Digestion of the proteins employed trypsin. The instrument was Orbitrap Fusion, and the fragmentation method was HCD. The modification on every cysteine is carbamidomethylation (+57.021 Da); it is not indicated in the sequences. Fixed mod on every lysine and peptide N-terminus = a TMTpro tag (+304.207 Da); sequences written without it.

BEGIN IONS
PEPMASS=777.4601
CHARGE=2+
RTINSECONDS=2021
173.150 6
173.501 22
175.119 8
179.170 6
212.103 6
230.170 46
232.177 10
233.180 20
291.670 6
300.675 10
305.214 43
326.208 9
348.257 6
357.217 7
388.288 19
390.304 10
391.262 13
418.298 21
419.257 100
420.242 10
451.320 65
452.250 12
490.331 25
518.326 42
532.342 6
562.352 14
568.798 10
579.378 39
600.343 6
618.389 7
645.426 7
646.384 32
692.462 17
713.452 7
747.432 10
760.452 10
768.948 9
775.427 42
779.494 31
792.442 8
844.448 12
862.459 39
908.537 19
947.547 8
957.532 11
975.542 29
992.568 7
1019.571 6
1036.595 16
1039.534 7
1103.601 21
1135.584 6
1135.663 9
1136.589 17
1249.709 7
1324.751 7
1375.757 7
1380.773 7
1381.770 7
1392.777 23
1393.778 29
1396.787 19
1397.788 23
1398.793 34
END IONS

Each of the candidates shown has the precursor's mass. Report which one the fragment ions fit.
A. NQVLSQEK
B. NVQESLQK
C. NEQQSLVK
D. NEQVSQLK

B, i.e. NVQESLQK. Matched b and y ion counts: 6 for A, 14 for B, 4 for C and 8 for D.

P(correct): 99%
Ion assignments: cleaved tag = 305.214 | a_1 = 391.262 | b_1 = 419.257 | y_1 = 451.320 | a_2 = 490.331 | b_2 = 518.326 | y_2-NH3 = 562.352 | y_2 = 579.378 | a_3 = 618.389 | b_3 = 646.384 | y_3 = 692.462 | a_4 = 747.432 | precursor-NH3^2 = 768.948 | b_4 = 775.427 | y_4 = 779.494 | b_5-H2O = 844.448 | b_5 = 862.459 | y_5 = 908.537 | a_6 = 947.547 | b_6-H2O = 957.532 | b_6 = 975.542 | y_6-NH3 = 1019.571 | y_6 = 1036.595 | b_7 = 1103.601 | y_7 = 1135.663